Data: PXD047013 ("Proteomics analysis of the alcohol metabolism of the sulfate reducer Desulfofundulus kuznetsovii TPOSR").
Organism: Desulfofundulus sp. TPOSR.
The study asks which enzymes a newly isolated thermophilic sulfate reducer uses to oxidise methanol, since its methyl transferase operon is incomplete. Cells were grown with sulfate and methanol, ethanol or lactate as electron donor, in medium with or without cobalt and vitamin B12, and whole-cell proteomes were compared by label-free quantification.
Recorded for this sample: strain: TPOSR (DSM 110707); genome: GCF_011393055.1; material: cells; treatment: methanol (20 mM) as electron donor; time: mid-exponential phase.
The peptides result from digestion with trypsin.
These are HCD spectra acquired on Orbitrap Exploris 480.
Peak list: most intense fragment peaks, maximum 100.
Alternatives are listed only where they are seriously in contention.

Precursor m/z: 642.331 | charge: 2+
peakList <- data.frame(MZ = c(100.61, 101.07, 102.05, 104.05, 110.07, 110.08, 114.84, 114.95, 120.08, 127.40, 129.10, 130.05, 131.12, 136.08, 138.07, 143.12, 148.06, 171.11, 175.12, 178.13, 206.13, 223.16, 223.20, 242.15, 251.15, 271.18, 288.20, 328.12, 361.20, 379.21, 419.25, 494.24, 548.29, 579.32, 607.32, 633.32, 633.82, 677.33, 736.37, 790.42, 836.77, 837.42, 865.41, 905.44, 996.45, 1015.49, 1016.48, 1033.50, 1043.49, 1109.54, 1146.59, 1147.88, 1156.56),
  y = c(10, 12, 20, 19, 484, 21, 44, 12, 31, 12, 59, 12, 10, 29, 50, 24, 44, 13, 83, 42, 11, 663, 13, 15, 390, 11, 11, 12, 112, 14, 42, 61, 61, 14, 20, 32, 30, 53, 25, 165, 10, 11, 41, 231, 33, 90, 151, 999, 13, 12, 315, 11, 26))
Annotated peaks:
| m/z | ion |
|---|---|
| 175.12 | y1 |
| 288.20 | y2 |
| 419.25 | y3 |
| 548.29 | y4 |
| 677.33 | y5 |
| 790.42 | y6 |
| 905.44 | y7 |
| 1033.50 | y8 |
| 1146.59 | y9 |
| 251.15 | b2 |
| 379.21 | b3 |
| 494.24 | b4 |
| 607.32 | b5 |
| 736.37 | b6 |
| 865.41 | b7 |
| 996.45 | b8 |
| 1109.54 | b9 |
| 271.18 | y2-NH3 |
| 1015.49 | y8-H2O |
| 1016.48 | y8-NH3 |
| 361.20 | b3-H2O |
| 223.16 | a2 |
| 837.42 | a7 |
| 633.32 | precursor-H2O++ |
| 633.82 | precursor-NH3++ |
| 242.15 | int. IQ |
| 101.07 | immonium Q |
| 102.05 | immonium E |
| 104.05 | immonium M |
| 110.07 | immonium H |
Candidate peptides: {"HIQDLEEMIR": "99%"}
Modified residues: none
Elemental formula: C54H90N16O18S
Calculated mass: 1282.6340 Da
Share of listed intensity explained: 89%
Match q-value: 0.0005
From protein: histidine kinase (SAMN02745219_00273, A0A1M6B1D6)
Protein positions: 78-87
Observed mass: 1282.647 Da